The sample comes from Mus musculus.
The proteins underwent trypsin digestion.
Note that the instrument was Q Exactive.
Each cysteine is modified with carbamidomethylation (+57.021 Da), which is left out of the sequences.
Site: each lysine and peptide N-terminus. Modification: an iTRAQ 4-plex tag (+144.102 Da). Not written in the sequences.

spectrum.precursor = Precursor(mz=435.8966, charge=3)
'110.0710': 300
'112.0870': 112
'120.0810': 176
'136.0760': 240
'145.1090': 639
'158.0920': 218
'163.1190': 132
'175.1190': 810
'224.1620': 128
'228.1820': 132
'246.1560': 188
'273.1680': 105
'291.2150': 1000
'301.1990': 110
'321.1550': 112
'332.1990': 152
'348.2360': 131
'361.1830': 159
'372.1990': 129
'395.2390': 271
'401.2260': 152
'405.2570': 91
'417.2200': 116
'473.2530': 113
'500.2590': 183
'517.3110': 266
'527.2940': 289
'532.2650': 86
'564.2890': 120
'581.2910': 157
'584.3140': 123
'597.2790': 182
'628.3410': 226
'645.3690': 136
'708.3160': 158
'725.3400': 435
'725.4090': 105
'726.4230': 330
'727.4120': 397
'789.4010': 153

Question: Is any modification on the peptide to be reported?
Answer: Nope.

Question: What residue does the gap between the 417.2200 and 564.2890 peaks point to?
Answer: The spacing of 147.0690 matches phenylalanine (F), whose residue mass is 147.0684.

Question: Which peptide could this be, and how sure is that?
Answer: TDRPQFQNR (prob. 0.99)

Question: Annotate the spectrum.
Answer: {"immonium R-NH3": 112.09, "immonium F": 120.08, "whole tag": 145.11, "y1-NH3+": 158.09, "y1+": 175.12, "b1+": 246.16, "b2+": 361.18, "y3+": 417.22, "y7++": 473.25, "b3-NH3+": 500.26, "y4+": 564.29, "y6+": 789.40}